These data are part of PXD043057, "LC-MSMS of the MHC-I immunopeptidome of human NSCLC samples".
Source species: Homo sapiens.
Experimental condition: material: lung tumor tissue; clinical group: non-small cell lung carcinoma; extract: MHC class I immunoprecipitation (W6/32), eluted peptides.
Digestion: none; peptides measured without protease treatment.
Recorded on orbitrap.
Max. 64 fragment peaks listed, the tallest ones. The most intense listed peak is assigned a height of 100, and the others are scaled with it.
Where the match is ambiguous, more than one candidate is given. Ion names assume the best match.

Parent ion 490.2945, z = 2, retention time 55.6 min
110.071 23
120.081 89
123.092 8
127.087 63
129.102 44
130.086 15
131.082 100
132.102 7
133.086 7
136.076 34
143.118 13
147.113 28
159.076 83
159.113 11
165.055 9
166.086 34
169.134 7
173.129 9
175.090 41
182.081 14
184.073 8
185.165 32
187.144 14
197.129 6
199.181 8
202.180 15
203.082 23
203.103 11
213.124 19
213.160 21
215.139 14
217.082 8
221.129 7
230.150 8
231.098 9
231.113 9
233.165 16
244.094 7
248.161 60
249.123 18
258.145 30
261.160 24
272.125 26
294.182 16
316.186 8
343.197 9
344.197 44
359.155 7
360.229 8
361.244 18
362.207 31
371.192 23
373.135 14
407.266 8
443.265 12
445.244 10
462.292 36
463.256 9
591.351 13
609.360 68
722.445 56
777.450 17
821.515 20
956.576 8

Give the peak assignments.
120.08 = immonium F; 129.10 = y1-H2O; 130.09 = y1-NH3; 131.08 = a2; 147.11 = y1; 159.08 = b2; 185.17 = int(VL-CO); 187.14 = int(TI-CO); 197.13 = int(TI-H2O); 213.16 = int(VL); 215.14 = int(TI); 221.13 = int(FT-CO); 230.15 = a3; 231.11 = int(FT-H2O); 233.17 = int(LF-CO); 248.16 = y2; 249.12 = int(FT); 258.15 = b3; 261.16 = int(LF); 316.19 = int(TIT); 344.20 = int(LFT-H2O); 360.23 = int(VLF); 361.24 = y3; 362.21 = int(LFT); 462.29 = y4; 463.26 = int(FTIT); 591.35 = y5-H2O; 609.36 = y5; 722.45 = y6; 821.52 = y7

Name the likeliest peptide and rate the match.
SAVLFTITK, confident

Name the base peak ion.
m/z 131.082 is a2: the first 2 residues (SA), charge 1+, minus CO.

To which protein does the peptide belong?
Ribosomal protein S6 kinase alpha-3 (RPS6KA3, P51812), residues 517 to 525.

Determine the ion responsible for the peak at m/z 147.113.
m/z 147.113 is labelled y1, which refers to the last residue (K), charge 1+.

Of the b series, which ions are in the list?
b2 and b3.